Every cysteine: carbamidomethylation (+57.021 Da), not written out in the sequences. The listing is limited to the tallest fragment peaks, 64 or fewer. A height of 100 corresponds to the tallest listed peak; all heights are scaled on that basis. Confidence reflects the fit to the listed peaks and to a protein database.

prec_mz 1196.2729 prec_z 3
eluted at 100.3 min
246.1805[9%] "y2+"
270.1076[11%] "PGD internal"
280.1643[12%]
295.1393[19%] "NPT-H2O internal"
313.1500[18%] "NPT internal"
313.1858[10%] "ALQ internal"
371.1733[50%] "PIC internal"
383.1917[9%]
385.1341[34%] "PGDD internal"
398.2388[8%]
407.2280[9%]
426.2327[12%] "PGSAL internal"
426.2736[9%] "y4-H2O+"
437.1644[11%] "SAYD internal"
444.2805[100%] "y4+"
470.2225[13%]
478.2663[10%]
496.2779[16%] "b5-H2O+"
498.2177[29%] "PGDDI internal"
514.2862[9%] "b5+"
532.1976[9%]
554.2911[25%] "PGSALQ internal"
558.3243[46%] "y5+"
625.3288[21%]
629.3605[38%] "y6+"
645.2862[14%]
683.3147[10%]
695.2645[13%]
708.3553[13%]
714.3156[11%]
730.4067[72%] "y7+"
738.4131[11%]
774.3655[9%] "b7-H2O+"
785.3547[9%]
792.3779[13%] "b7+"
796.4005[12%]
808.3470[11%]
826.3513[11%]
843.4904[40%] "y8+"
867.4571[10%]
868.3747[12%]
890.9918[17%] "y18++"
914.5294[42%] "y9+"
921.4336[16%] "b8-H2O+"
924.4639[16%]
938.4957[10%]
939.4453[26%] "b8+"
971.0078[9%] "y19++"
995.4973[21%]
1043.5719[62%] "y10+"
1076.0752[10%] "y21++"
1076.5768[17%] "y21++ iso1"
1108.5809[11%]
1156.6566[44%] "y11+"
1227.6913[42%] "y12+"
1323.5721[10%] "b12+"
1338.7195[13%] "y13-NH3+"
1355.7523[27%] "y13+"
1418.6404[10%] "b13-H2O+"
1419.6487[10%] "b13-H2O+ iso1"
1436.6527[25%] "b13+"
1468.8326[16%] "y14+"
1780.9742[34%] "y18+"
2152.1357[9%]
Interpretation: ELLSAYDFPGDDIPICPGSALQAIEAITANPTVK
Estimated probability: 0.99
Other possibilities: none
Modified residues: only the fixed ones
Calculated mass: 3585.7913 Da
Bond coverage: 19 of 33
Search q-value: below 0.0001
Source protein: Elongation factor Tu, chloroplastic (tufA, A0T0K6)
Residues: 156-189
Taxon: Phaeodactylum tricornutum
Observed mass: 3585.797 Da
Order taken from the database: E1-A5, Y6-D7, P9-D12, P14-I15, P17-A20, P31-T32, V33-K34

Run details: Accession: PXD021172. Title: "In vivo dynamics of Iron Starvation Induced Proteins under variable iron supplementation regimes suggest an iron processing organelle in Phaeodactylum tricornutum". Biological source: Phaeodactylum tricornutum. Sample details: material: cells. The proteins had been digested by trypsin. Acquisition was done on Q Exactive Plus.